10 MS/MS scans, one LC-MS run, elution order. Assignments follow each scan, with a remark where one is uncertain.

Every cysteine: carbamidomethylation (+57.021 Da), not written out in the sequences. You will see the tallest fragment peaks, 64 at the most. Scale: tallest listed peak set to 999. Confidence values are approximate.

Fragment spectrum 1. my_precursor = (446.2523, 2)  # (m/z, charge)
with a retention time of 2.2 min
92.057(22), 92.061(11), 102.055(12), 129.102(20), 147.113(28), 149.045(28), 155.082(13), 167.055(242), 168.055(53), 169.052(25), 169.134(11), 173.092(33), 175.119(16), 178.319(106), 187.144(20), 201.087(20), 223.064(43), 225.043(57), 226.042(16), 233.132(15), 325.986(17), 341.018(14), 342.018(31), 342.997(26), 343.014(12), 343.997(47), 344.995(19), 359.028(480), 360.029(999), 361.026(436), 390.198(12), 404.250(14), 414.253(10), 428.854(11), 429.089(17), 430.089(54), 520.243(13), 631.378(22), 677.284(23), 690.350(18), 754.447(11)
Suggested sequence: not identified

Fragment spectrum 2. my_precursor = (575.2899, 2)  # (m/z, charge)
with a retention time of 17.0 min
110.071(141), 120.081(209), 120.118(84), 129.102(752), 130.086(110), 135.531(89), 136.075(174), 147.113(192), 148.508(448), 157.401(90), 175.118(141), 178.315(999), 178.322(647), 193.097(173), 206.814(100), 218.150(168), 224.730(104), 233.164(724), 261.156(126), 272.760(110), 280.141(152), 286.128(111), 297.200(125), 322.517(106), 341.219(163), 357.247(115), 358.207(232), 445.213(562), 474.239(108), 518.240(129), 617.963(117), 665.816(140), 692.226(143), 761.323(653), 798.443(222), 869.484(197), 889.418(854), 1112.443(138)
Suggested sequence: no confident match

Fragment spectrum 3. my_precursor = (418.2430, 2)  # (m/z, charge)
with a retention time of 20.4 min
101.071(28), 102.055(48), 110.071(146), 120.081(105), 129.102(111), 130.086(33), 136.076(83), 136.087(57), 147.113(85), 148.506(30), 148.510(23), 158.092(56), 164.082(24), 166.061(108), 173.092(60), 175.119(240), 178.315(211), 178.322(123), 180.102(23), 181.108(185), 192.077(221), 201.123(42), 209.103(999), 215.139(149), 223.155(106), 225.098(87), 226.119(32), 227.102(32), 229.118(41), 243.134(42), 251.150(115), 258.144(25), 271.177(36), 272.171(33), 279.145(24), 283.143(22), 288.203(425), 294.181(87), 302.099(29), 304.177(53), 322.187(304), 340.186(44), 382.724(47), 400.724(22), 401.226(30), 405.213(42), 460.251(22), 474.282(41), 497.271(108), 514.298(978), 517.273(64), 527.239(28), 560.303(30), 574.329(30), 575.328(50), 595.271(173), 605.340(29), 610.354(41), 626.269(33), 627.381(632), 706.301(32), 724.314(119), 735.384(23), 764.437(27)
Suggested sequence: AHLPELR (good, 85%)
Theoretical neutral mass: 834.4712 Da
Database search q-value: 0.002
Stretches of unproven order: P4-E5
Peak labels: {"209.103": "b2+", "514.298": "y4+", "627.381": "y5+", "288.203": "y2+", "322.187": "b3+", "175.119": "y1+", "181.108": "a2+", "215.139": "int EL-CO", "110.071": "Imm-H", "251.150": "int HL", "497.271": "y4-NH3+", "223.155": "int HL-CO", "158.092": "y1-NH3+", "304.177": "b3-H2O+", "102.055": "Imm-E", "382.724": "y6++", "340.186": "int LPE", "243.134": "int EL", "610.354": "y5-NH3+", "271.177": "y2-NH3+", "227.102": "int PE", "401.226": "b4-H2O+", "764.437": "y6+"}

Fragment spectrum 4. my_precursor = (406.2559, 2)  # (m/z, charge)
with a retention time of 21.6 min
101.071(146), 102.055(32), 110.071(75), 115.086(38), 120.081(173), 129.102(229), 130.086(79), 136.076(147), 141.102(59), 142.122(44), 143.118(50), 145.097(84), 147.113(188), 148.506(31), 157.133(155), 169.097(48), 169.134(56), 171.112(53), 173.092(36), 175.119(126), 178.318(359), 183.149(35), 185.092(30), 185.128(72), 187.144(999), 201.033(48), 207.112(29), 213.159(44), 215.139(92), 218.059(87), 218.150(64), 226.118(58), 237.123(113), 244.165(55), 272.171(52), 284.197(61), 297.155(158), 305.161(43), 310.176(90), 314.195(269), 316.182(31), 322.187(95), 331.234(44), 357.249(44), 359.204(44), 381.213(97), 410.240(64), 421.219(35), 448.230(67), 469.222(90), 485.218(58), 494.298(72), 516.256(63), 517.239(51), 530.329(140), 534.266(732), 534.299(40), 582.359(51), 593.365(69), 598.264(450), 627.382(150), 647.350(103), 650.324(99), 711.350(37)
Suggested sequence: LAPAQLAK (fair, 70%) / LAPSAKPK (speculative, 5%)
The evidence is split between these peptides.
Peak labels for the leading candidate: {"314.195": "y6++", "129.102": "y1-H2O+", "147.113": "y1+", "157.133": "a2+", "627.382": "y6+", "101.071": "Imm-Q", "530.329": "y5+", "130.086": "y1-NH3+", "185.128": "b2+", "218.150": "y2+", "331.234": "y3+"}

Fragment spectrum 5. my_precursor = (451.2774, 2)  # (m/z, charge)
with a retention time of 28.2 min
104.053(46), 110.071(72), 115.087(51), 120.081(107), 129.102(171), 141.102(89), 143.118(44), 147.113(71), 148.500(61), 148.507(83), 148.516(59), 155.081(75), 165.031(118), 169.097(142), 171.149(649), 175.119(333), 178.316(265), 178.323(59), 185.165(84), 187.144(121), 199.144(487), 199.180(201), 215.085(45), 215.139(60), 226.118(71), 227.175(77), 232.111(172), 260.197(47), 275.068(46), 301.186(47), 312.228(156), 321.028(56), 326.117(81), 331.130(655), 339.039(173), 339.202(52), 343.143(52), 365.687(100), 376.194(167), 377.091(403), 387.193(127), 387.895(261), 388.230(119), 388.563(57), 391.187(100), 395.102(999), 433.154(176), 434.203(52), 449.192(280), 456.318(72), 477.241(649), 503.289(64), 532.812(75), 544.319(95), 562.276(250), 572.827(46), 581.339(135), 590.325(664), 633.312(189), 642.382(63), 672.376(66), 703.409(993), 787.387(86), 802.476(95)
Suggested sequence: VVIITGGSR (good, 95%)
Theoretical neutral mass: 900.5393 Da
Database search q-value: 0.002
Stretches of unproven order: G6-S8
Peak labels: {"703.409": "y7+", "590.325": "y6+", "171.149": "a2+", "477.241": "y5+", "199.144": "b2+", "175.119": "y1+", "376.194": "y4+", "312.228": "b3+", "802.476": "y8+"}
Probably mixed in: LGPALGGCR/2 at m/z 450.74, with b4+ 339.202, y4+ 449.192, y5+ 562.276, y6+ 633.312, y8+ 787.387

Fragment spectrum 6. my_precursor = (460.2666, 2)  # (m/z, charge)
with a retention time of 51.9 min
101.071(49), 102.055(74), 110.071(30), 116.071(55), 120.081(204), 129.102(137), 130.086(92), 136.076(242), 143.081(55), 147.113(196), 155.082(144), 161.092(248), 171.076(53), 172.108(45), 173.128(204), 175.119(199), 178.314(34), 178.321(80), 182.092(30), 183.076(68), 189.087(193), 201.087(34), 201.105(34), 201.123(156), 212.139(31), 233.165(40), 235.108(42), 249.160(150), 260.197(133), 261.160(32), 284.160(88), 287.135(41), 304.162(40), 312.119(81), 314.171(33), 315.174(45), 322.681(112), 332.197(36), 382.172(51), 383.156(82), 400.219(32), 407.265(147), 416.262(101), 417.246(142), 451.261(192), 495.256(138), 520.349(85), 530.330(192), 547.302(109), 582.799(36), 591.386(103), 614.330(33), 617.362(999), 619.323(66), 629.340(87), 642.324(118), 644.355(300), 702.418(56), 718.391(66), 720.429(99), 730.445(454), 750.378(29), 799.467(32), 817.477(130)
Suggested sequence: QAEALFLK (firm, 99%)
Theoretical neutral mass: 918.5175 Da
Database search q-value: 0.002
Stretches of unproven order: Q1-A2
Peak labels: {"120.081": "Imm-F", "147.113": "y1+", "451.261": "prec-H2O++", "407.265": "y3+", "495.256": "b5-H2O+", "129.102": "y1-H2O+", "260.197": "y2+", "642.324": "b6-H2O+", "591.386": "y5+", "720.429": "y6+", "130.086": "y1-NH3+", "520.349": "y4+", "383.156": "b4-NH3+", "312.119": "b3-NH3+", "102.055": "Imm-E", "183.076": "b2-NH3+", "702.418": "y6-H2O+", "382.172": "b4-H2O+", "101.071": "a1+", "172.108": "a2+", "332.197": "int ALF", "314.171": "int EAL", "182.092": "b2-H2O+"}

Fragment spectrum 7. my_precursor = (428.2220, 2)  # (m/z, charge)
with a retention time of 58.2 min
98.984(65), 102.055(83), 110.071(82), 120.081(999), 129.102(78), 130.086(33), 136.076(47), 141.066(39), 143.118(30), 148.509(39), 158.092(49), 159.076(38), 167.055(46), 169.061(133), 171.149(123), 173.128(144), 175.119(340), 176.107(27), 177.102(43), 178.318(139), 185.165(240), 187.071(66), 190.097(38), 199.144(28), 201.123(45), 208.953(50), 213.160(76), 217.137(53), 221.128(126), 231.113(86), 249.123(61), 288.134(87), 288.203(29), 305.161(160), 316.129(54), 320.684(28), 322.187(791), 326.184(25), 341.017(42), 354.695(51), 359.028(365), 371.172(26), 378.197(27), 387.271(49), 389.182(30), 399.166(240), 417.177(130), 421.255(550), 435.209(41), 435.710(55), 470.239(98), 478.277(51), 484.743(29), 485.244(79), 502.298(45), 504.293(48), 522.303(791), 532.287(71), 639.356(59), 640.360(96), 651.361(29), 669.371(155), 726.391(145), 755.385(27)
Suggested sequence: EGFTVFR (good, 95%)
Theoretical neutral mass: 854.4287 Da
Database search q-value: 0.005
Stretches of unproven order: none
Peak labels: {"120.081": "Imm-F", "322.187": "y2+", "522.303": "y4+", "421.255": "y3+", "175.119": "y1+", "305.161": "y2-NH3+", "669.371": "y5+", "726.391": "y6+", "173.128": "int TV-CO", "169.061": "b2-H2O+", "417.177": "b4-H2O+", "221.128": "int FT-CO", "231.113": "int FT-H2O", "102.055": "a1+", "187.071": "b2+", "249.123": "int FT", "316.129": "b3-H2O+", "354.695": "y6-H2O++", "158.092": "y1-NH3+", "504.293": "y4-H2O+", "201.123": "int TV", "159.076": "a2+", "651.361": "y5-H2O+", "326.184": "y5-H2O++"}

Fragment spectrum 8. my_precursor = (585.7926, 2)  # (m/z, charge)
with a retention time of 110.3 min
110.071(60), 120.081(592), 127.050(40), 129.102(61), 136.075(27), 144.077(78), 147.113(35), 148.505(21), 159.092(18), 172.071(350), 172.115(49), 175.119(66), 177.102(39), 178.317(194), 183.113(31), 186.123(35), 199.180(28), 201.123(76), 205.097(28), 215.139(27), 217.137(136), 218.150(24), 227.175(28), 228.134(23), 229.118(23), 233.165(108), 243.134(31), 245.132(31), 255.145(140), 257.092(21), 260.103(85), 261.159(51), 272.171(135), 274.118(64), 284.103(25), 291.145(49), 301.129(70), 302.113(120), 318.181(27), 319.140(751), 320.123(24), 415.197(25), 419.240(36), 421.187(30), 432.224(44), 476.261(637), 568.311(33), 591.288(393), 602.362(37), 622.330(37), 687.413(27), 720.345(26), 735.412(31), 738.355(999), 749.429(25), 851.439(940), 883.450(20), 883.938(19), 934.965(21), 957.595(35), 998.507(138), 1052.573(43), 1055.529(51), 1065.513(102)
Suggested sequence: none found
Part of the spectrum fits: NGFLFDGFPR/2 at m/z 585.29, with b2+ 172.071, y1+ 175.119, y2+ 272.171, b3+ 319.140, y3+ 419.240, b4+ 432.224, y4+ 476.261, y5+ 591.288, y6+ 738.355, y7+ 851.439, y8+ 998.507, y9+ 1055.529

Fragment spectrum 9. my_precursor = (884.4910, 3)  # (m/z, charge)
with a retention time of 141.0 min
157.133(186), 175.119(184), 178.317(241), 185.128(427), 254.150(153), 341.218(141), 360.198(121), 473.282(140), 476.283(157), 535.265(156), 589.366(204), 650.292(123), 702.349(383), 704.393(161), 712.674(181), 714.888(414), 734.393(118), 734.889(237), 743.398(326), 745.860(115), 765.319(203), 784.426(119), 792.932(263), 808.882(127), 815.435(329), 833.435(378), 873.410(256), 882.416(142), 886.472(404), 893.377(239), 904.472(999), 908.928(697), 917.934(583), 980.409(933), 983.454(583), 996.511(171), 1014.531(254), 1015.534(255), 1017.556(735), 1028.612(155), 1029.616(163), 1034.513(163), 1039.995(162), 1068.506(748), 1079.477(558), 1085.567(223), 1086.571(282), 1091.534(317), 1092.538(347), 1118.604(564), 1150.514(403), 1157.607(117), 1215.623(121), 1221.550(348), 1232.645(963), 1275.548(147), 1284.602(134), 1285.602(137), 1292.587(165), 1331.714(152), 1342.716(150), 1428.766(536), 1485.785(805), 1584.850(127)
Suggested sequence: LKPLVSQVYPLEQAAQAINDLGQR (good, 90%)
Theoretical neutral mass: 2650.4442 Da
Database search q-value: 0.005
Stretches of unproven order: L1-Y9, P10-A14, N19-D20, G22-Q23
Peak labels: {"886.472": "y8+", "702.349": "y6+", "815.435": "y7+", "1086.571": "y10+ M+1", "1015.534": "y9+ M+1", "1014.531": "y9+", "1085.567": "y10+", "175.119": "y1+", "1029.616": "b9+ M+1", "1028.612": "b9+", "473.282": "y4+", "360.198": "y3+"}
Probably mixed in: ALVGPVNTLAEDLSTLR/2 at m/z 884.99, with b2+ 185.128, b4+ 341.218, y4+ 476.283, y5+ 589.366, y6+ 704.393, y7+ 833.435, y8+ 904.472, y9+ 1017.556, y10+ 1118.604, y11+ 1232.645, y12+ 1331.714, y13+ 1428.766, y14+ 1485.785, y15+ 1584.850

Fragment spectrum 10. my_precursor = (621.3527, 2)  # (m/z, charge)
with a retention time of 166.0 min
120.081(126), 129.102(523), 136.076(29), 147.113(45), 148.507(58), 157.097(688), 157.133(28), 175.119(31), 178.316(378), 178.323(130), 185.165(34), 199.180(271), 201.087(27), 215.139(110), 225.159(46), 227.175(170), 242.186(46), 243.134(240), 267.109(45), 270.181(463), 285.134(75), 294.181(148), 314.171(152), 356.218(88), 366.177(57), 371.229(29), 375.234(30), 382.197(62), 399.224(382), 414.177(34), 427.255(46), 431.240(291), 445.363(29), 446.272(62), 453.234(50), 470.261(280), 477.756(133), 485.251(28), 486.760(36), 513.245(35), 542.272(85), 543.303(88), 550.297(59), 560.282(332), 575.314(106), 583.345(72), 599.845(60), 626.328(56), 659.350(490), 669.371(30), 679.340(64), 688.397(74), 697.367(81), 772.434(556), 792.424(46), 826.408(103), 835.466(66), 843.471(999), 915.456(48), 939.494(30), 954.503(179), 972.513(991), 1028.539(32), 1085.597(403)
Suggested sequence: no reliable match

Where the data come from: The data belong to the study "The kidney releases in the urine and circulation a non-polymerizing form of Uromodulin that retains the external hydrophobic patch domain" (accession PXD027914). Proteolysis was carried out with trypsin. Tandem mass spectra were obtained by HCD.